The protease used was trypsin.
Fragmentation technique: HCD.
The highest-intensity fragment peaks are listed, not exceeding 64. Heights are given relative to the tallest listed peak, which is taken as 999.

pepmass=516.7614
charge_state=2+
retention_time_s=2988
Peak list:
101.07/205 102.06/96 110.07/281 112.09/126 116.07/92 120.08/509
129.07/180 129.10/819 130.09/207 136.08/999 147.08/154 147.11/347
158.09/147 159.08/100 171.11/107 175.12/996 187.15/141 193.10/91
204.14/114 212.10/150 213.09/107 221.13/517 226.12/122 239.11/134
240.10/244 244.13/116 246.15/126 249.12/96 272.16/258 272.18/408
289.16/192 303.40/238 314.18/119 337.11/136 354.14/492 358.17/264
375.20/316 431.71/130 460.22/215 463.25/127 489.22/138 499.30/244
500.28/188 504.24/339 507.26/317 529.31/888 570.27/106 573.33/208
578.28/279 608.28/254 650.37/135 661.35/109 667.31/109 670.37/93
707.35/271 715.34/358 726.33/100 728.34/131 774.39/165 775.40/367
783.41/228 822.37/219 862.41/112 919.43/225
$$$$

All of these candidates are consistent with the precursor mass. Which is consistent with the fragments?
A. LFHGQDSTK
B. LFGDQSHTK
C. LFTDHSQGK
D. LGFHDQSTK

Option D.

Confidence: 0.99
Assignments: y1-H2O at 129.10, imm F at 120.08, y6 at 715.34, y1 at 147.11, imm H at 110.07, y5 at 578.28, y6++ at 358.17, y8 at 919.43, y8++ at 460.22, y1-NH3 at 130.09, imm Q at 101.07, y7++ at 431.71, y4 at 463.25, y7 at 862.41, b2 at 171.11, b5 at 570.27